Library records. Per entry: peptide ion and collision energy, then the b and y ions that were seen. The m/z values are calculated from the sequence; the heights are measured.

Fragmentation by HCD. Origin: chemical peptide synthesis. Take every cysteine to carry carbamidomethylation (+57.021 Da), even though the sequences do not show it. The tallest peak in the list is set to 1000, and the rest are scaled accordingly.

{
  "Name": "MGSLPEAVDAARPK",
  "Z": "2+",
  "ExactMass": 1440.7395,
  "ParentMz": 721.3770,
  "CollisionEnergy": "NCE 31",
  "peak_list": [[1053.569, 1000, "y10"], [527.288, 612, "y10 2+"], [276.101, 327, "b3"], [827.473, 159, "y8"], [657.368, 158, "y6"], [756.436, 111, "y7"], [542.341, 105, "y5"], [956.516, 90, "y9"], [583.830, 74, "y11 2+"], [244.166, 55, "y2"], [389.185, 52, "b4"], [189.069, 45, "b2"], [1198.589, 31, "b12"], [471.304, 28, "y4"], [627.346, 26, "y12 2+"], [655.857, 25, "y13 2+"], [400.267, 24, "y3"], [147.113, 17, "y1"], [1310.706, 12, "y13"], [1166.653, 12, "y11"], [615.281, 11, "b6"], [686.318, 11, "b7"], [1253.685, 10, "y12"], [478.762, 6, "y9 2+"], [900.413, 6, "b9"], [486.238, 4, "b5"], [785.386, 4, "b8"], [414.240, 3, "y8 2+"]]
}

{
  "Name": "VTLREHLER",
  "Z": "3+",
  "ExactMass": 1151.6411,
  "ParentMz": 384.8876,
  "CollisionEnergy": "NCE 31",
  "peak_list": [[527.294, 1000, "y8 2+"], [476.770, 321, "y7 2+"], [175.119, 205, "y1"], [417.246, 96, "y3"], [554.305, 79, "y4"], [683.347, 73, "y5"], [304.162, 54, "y2"], [420.228, 41, "y6 2+"], [201.123, 20, "b2"], [277.656, 14, "y4 2+"], [736.410, 14, "b6"], [599.351, 12, "b5"], [470.309, 9, "b4"], [368.709, 3, "b6 2+"], [342.177, 3, "y5 2+"]]
}

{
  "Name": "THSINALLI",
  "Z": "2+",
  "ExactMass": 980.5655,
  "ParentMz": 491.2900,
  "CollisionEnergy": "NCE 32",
  "peak_list": [[624.310, 1000, "b6"], [737.394, 565, "b7"], [132.102, 304, "y1"], [245.186, 300, "y2"], [553.273, 155, "b5"], [239.114, 143, "b2"], [326.146, 90, "b3"], [850.478, 57, "b8"], [439.230, 55, "b4"], [312.659, 46, "b6 2+"], [277.140, 34, "b5 2+"]]
}

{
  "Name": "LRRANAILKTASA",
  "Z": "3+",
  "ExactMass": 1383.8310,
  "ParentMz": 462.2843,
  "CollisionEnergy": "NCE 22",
  "peak_list": [[604.883, 1000, "b11 2+"], [518.841, 713, "b9 2+"], [177.087, 698, "y2"], [569.364, 291, "b10 2+"], [454.793, 195, "b8 2+"], [590.351, 167, "y6"], [341.709, 142, "b6 2+"], [398.251, 136, "b7 2+"], [248.124, 121, "y3"], [306.190, 98, "b5 2+"], [213.650, 66, "b3 2+"]]
}

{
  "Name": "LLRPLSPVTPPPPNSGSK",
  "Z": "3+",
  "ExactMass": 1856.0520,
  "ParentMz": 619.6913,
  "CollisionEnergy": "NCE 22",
  "peak_list": [[440.730, 1000, "y9 2+"], [977.614, 268, "b9"], [489.311, 247, "b9 2+"], [880.452, 237, "y9"], [491.254, 157, "y10 2+"], [783.400, 132, "y8"], [876.567, 129, "b8"], [392.203, 56, "y8 2+"], [438.787, 56, "b8 2+"], [680.445, 50, "b6"], [389.253, 47, "b7 2+"], [686.347, 39, "y7"], [981.500, 34, "y10"], [537.837, 29, "b10 2+"], [343.677, 17, "y7 2+"], [589.314, 11, "y12 2+"], [586.364, 7, "b11 2+"], [383.277, 5, "b3"], [593.413, 4, "b5"], [227.175, 4, "b2"], [147.113, 3, "y1"], [540.788, 3, "y11 2+"], [340.726, 2, "b6 2+"], [1080.568, 2, "y11"], [872.491, 2, "y17 2+"], [815.949, 2, "y16 2+"], [632.830, 1, "y13 2+"], [737.899, 1, "y15 2+"]]
}

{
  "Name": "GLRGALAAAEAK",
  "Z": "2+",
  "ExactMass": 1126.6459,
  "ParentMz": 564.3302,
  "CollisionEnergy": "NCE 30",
  "peak_list": [[910.510, 1000, "b10"], [218.150, 897, "y2"], [147.113, 451, "y1"], [981.548, 436, "b11"], [781.468, 399, "b9"], [710.431, 307, "b8"], [391.238, 218, "b9 2+"], [355.719, 162, "b8 2+"], [639.394, 154, "b7"], [455.759, 146, "b10 2+"], [418.230, 98, "y4"], [347.193, 86, "y3"], [801.446, 84, "y9"], [327.214, 65, "b3"], [560.304, 61, "y6"], [489.267, 61, "y5"], [568.357, 59, "b6"], [673.388, 34, "y7"], [455.272, 21, "b5"], [491.277, 19, "b11 2+"], [479.277, 18, "y10 2+"], [171.113, 18, "b2"], [320.200, 9, "b7 2+"], [384.235, 5, "b4"]]
}

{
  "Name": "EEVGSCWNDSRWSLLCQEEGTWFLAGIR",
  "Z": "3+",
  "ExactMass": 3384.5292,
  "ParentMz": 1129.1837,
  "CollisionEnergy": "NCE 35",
  "peak_list": [[259.092, 1000, "b2"], [1020.562, 782, "y9"], [1149.605, 527, "y10"], [175.119, 501, "y1"], [676.414, 478, "y6"], [416.262, 427, "y4"], [862.493, 390, "y7"], [1278.648, 364, "y11"], [529.346, 339, "y5"], [1155.078, 338, "y19 2+"], [345.224, 310, "y3"], [1566.737, 254, "y13"], [1406.706, 208, "y12"], [963.541, 170, "y8"], [1514.695, 121, "y25 2+"], [1362.653, 102, "y22 2+"], [358.161, 101, "b3"], [1442.668, 94, "y23 2+"], [1212.592, 84, "y20 2+"], [1111.562, 65, "y18 2+"], [288.203, 56, "y2"], [1269.613, 52, "y21 2+"], [1792.905, 47, "y15"], [1564.229, 44, "y26 2+"], [1593.639, 35, "b13"], [415.182, 33, "b4"], [1486.184, 33, "y24 2+"]]
}

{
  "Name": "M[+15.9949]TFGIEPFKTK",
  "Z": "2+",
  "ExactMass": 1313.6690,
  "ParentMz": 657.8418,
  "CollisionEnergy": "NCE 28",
  "peak_list": [[919.525, 1000, "y8"], [620.377, 854, "y5"], [1066.593, 837, "y9"], [249.090, 670, "b2"], [749.419, 446, "y6"], [248.160, 249, "y2"], [533.800, 242, "y9 2+"], [396.159, 234, "b3"], [862.503, 201, "y7"], [1167.641, 173, "y10"], [453.180, 141, "b4"], [376.255, 140, "y3"], [147.113, 93, "y1"], [695.307, 87, "b6"], [566.264, 68, "b5"], [584.324, 64, "y10 2+"], [523.324, 51, "y4"], [460.266, 43, "y8 2+"], [939.428, 19, "b8"]]
}

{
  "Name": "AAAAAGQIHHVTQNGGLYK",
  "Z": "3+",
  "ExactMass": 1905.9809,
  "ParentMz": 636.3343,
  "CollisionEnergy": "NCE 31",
  "peak_list": [[811.924, 1000, "y15 2+"], [882.961, 707, "y17 2+"], [776.405, 681, "y14 2+"], [847.442, 673, "y16 2+"], [143.081, 663, "b2"], [214.119, 597, "b3"], [627.323, 309, "y11 2+"], [285.156, 269, "b4"], [880.452, 177, "y8"], [654.357, 168, "b8"], [1116.580, 159, "y10"], [147.113, 143, "y1"], [683.865, 131, "y12 2+"], [747.894, 129, "y13 2+"], [356.193, 116, "b5"], [918.479, 106, "y18 2+"], [979.521, 101, "y9"], [310.176, 85, "y2"], [651.346, 56, "y6"], [1253.639, 54, "y11"], [928.475, 53, "b10"], [558.793, 50, "y10 2+"], [464.741, 39, "b10 2+"], [541.273, 36, "b7"]]
}

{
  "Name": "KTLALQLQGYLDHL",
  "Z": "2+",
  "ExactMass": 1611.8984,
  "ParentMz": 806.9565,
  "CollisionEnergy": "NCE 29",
  "peak_list": [[269.161, 1000, "y2"], [958.499, 931, "y8"], [717.357, 871, "y6"], [1344.752, 834, "b12"], [1086.558, 818, "y9"], [1270.679, 800, "y11"], [1199.642, 794, "y10"], [741.409, 763, "b13 2+"], [527.355, 650, "b5"], [1383.763, 564, "y12"], [384.188, 534, "y3"], [845.415, 532, "y7"], [1484.811, 464, "y13"], [497.272, 396, "y4"], [414.271, 394, "b4"], [768.498, 392, "b7"], [655.414, 370, "b6"], [896.556, 307, "b8"], [230.150, 280, "b2"], [1229.725, 265, "b11"], [1116.641, 257, "b10"], [343.234, 229, "b3"], [660.335, 192, "y5"], [953.578, 100, "b9"], [692.385, 46, "y12 2+"], [132.102, 45, "y1"]]
}

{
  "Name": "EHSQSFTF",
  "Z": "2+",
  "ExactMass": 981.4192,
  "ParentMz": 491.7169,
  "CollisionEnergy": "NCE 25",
  "peak_list": [[166.086, 1000, "y1"], [267.134, 653, "y2"], [716.300, 428, "b6"], [817.348, 417, "b7"], [409.177, 183, "b7 2+"], [569.231, 179, "b5"], [267.109, 79, "b2"], [482.199, 76, "b4"], [358.654, 37, "b6 2+"], [354.141, 29, "b3"], [414.202, 16, "y3"], [285.119, 15, "b5 2+"], [427.196, 3, "y7 2+"]]
}

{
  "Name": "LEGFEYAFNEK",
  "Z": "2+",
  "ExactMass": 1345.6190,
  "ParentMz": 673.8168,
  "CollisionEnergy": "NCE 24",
  "peak_list": [[1104.500, 1000, "y9"], [243.134, 990, "b2"], [900.410, 436, "y7"], [771.367, 386, "y6"], [300.155, 330, "b3"], [608.304, 282, "y5"], [537.267, 197, "y4"], [447.224, 173, "b4"], [147.113, 172, "y1"], [390.198, 119, "y3"], [1233.542, 117, "y10"], [1047.478, 92, "y8"], [810.367, 57, "b7"], [576.266, 49, "b5"]]
}